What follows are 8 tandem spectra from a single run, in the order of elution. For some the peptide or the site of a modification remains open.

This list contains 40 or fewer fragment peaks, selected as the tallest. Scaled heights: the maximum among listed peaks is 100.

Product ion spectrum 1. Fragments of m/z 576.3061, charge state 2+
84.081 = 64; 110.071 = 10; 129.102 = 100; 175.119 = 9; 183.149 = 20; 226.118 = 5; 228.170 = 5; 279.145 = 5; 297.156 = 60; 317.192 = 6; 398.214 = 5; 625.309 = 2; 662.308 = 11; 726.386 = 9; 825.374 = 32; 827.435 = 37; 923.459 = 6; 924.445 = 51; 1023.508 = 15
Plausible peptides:
1. KVVYTEN(deam)AAR, probability 0.95
Error: -0.5 ppm
Backbone bonds with an ion: 6 of 9
Species: Pseudomonas putida
Interpreted peaks: K-NH3 immonium = 84.08, y8 = 924.45, y7 = 825.37, y9 = 1023.51, y6 = 662.31, y1 = 175.12, y3 = 317.19, b2 = 228.17

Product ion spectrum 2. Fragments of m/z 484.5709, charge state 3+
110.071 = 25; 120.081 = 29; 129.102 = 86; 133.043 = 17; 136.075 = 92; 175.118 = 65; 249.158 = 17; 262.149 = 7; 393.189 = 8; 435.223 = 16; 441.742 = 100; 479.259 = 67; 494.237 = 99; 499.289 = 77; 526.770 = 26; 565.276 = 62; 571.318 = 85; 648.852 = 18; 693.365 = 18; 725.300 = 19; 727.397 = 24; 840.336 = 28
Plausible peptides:
1. KAAEVIDC(cam)ATMSR, probability 0.99
Error: +0.0 ppm
Backbone bonds with an ion: 8 of 12
Species: Pseudomonas putida
Termini: one end was not made by the enzyme
Interpreted peaks: y4 = 494.24, b5 = 499.29, y1 = 175.12, y5 = 565.28, y7 = 840.34, b7 = 727.40, y6 = 725.30, C(cam) immonium = 133.04, y3 = 393.19, y2 = 262.15

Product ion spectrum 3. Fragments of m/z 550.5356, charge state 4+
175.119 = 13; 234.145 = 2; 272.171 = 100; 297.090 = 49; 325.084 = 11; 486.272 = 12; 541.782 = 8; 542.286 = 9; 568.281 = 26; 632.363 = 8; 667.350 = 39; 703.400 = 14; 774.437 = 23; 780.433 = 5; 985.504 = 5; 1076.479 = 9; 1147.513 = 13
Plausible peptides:
1. NRPAEVLAAC(cam)AELC(cam)KKDPR picked at isotope +1, probability 0.90
Backbone bonds with an ion: 5 of 18
Species: Pseudomonas putida
Interpreted peaks: y2 = 272.17, b6 = 667.35, b5 = 568.28, y1 = 175.12, b7 = 780.43

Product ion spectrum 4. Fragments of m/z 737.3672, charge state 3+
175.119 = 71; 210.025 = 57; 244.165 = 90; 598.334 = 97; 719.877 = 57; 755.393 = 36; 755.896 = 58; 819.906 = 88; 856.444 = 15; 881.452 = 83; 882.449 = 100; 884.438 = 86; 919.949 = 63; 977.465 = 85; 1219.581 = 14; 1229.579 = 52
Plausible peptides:
1. AALDAEEAGADGITVHLREDR picked at isotope +1, probability 0.90
Backbone bonds with an ion: 8 of 20
Species: Pseudomonas putida
Interpreted peaks: y10++ = 598.33, y15++ = 819.91, y16++ = 884.44, y18++ = 977.47, y1 = 175.12, y17++ = 919.95, y14++ 13C = 755.90, y13++ = 719.88, y14++ = 755.39

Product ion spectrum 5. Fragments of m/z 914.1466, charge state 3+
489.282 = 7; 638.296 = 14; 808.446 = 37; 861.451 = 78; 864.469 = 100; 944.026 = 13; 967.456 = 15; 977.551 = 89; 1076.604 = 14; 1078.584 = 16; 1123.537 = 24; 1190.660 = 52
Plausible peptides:
1. GVPVC(cam)AHMGLTPQTVNVLGGYKVQGR picked at isotope +2, probability 0.60
Interpreted peaks: y8 = 864.47, y9 = 977.55, y24+++ = 861.45, y11 = 1190.66, y15++ = 808.45, b11 = 1123.54, y18++ = 944.03, y9++ = 489.28

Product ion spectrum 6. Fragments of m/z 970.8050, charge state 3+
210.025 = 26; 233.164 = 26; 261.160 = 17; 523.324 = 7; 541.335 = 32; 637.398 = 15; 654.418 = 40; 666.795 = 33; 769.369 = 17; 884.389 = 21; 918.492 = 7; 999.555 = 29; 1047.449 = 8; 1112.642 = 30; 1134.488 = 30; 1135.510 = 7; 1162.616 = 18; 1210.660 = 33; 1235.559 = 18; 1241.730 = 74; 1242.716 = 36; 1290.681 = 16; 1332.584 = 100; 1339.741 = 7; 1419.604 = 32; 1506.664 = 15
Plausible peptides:
1. LFYQAGFHVVQLSSPTSYDFMSAASR picked at isotope +1, probability 0.90
Backbone bonds with an ion: 11 of 25
Species: Pseudomonas putida
Interpreted peaks: y12 = 1332.58, y12++ = 666.80, y13 = 1419.60, y10 = 1134.49, a2 = 233.16, y8 = 884.39, y11 = 1235.56, b10 = 1162.62, b2 = 261.16, y7 = 769.37, b11 = 1290.68, y14 = 1506.66, y9 = 1047.45, y21-NH3++ = 1135.51

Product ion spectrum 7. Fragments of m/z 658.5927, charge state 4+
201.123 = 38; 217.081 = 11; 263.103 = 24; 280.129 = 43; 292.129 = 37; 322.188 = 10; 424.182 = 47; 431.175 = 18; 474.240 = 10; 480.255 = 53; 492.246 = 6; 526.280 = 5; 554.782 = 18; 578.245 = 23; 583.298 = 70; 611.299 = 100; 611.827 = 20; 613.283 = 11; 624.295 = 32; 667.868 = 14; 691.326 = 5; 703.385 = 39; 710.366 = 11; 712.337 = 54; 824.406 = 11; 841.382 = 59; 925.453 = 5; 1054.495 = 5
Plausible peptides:
1. LDEKVIHSADLIALDGVEEGGFFR picked at isotope +1, probability 0.90
Backbone bonds with an ion: 8 of 23
Species: Pseudomonas putida
Interpreted peaks: y5 = 583.30, y7 = 841.38, y6 = 712.34, b13++ = 703.39, a2 = 201.12, b10++ = 554.78, b12++ = 667.87, y2 = 322.19, y4 = 526.28

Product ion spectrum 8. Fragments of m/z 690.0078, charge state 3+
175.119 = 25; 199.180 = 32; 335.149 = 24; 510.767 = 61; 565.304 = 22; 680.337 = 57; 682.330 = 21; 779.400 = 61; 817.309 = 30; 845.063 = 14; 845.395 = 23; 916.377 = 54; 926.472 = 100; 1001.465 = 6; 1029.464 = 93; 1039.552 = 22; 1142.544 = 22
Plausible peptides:
1. FRDEGN(-nh3)DVLLFVDNIYR, probability 0.65
Interpreted peaks: y7 = 926.47, b9 = 1029.46, y6 = 779.40, y5 = 680.34, b8 = 916.38, b7 = 817.31, y1 = 175.12, y4 = 565.30, y8 = 1039.55, b10 = 1142.54, a9 = 1001.47

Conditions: Taxon: Pseudomonas putida KT2440. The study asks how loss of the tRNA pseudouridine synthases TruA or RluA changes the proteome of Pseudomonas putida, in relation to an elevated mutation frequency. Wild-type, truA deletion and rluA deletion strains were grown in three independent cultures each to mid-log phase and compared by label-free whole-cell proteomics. Recorded for this sample: strain: PaW85 (KT2440 isogenic); material: whole cells; genotype: truA deletion; medium: M9 glucose + casamino acids; time: mid-log phase. Cleaved with trypsin. The instrument was LTQ Orbitrap XL.